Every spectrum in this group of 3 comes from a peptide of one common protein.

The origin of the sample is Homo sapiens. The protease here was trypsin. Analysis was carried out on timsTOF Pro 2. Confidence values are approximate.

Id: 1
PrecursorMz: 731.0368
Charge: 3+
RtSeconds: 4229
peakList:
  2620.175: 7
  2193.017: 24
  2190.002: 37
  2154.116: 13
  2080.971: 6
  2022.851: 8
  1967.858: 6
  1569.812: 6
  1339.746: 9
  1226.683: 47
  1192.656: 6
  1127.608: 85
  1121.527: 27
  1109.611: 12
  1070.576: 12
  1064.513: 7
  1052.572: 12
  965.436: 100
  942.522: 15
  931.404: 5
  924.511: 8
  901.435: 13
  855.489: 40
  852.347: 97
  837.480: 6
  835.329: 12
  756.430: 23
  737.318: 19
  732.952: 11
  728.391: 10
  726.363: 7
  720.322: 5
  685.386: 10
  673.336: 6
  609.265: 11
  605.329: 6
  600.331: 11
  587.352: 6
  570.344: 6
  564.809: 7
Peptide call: KLSLQDAVSQGVIDQDM[Oxidation]ATR
Assignment confidence: 99%
Annotated peaks: 965.436 -> y8 | 852.347 -> y7 | 1127.608 -> b11 | 1226.683 -> b12 | 855.489 -> b8 | 1121.527 -> y10 | 756.430 -> b7 | 737.318 -> y6 | 942.522 -> b9 | 901.435 -> y8-CH4SO | 1070.576 -> b10 | 1052.572 -> b10-H2O | 835.329 -> y7-NH3 | 1109.611 -> b11-H2O | 609.265 -> y5 | 685.386 -> b6 | 1339.746 -> b13 | 924.511 -> b9-H2O | 1064.513 -> y9 | 837.480 -> b8-H2O | 605.329 -> b12-NH3++

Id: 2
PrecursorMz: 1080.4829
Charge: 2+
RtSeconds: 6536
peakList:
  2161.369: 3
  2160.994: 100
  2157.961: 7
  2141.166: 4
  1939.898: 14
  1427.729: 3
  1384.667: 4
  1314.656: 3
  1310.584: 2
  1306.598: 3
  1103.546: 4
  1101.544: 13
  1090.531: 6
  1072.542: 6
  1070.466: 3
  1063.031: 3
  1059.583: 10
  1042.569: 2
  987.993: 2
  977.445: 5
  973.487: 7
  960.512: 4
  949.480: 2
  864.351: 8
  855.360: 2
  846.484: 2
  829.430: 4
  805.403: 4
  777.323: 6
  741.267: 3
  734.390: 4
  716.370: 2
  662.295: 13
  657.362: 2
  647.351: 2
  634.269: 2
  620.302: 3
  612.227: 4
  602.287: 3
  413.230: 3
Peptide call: GYFN[Deamidated]EELSEILSDPSDDTK
Assignment confidence: 90%
Annotated peaks: 1939.898 -> y17 | 662.295 -> y6 | 864.351 -> y8 | 777.323 -> y7 | 1090.531 -> y10 | 977.445 -> y9 | 612.227 -> b5 | 1306.598 -> y12 | 741.267 -> b6

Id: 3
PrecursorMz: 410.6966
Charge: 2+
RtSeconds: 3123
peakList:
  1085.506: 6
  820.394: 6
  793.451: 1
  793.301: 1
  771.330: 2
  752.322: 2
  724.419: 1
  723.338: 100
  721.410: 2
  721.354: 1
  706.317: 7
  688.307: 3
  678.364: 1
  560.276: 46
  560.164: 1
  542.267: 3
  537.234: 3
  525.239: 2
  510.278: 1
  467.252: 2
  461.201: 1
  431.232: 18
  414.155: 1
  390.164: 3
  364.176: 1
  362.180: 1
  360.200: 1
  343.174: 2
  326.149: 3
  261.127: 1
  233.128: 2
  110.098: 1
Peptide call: PYEAGQR
Assignment confidence: 95%
Annotated peaks: 723.338 -> y6 | 560.276 -> y5 | 431.232 -> y4 | 706.317 -> y6-NH3 | 820.394 -> parent | 390.164 -> b3 | 542.267 -> y5-H2O | 343.174 -> y3-NH3 | 233.128 -> a2 | 362.180 -> y6++ | 461.201 -> b4 | 261.127 -> b2 | 360.200 -> y3

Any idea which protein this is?
Desmoplakin (DSP, P15924).